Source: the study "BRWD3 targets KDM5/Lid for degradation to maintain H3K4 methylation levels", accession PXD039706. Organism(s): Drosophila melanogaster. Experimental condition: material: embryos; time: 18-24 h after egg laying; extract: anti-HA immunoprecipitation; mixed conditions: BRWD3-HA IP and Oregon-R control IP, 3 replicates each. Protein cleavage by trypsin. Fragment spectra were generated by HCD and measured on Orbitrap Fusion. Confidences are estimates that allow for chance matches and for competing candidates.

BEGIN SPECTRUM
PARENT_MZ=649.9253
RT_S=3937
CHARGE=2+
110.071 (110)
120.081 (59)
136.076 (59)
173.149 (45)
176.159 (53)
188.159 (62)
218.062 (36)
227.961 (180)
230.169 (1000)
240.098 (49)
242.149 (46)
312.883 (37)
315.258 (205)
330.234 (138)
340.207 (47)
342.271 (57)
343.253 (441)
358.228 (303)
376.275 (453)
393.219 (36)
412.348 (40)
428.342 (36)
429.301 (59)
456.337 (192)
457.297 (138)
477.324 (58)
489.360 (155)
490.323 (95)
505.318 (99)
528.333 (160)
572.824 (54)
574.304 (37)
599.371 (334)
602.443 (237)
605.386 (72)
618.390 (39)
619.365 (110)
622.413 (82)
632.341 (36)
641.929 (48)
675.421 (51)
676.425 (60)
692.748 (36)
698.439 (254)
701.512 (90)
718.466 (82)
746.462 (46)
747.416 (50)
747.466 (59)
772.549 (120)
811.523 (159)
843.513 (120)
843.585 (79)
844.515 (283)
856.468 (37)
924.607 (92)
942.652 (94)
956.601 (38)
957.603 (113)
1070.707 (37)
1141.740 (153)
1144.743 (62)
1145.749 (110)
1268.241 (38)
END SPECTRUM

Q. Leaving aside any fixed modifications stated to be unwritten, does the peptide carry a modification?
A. Modified: yes (a TMT 6/10/11-plex tag on the N-terminus and a TMT 6/10/11-plex tag on K8).

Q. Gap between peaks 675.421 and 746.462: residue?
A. The gap comes to 71.041. The residue that fits is alanine (A), residue mass 71.037.

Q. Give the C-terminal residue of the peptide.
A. K = lysine.

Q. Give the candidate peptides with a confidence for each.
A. [+229.1629]-ILPAGIEK[+229.1629] (0.99)

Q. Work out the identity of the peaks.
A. [(376.275, "y1"), (505.318, "y2"), (675.421, "y4"), (746.462, "y5"), (843.513, "y6"), (956.601, "y7"), (343.253, "b1"), (456.337, "b2"), (315.258, "a1"), (428.342, "a2"), (242.149, "internal AGI"), (230.169, "tag ion")]

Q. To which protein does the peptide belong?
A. Queuosine 5'-phosphate N-glycosylase/hydrolase (Dmel\CG9752, Q9W2I2), residues 24 to 31.

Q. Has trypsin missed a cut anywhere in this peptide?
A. No site was missed.

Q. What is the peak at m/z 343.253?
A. The peak at m/z 343.253 belongs to b1, i.e. the first residue (I), charge 1+.

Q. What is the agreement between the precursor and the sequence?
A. Taking 649.9260 as the calculated m/z, the error equals -1.1 ppm.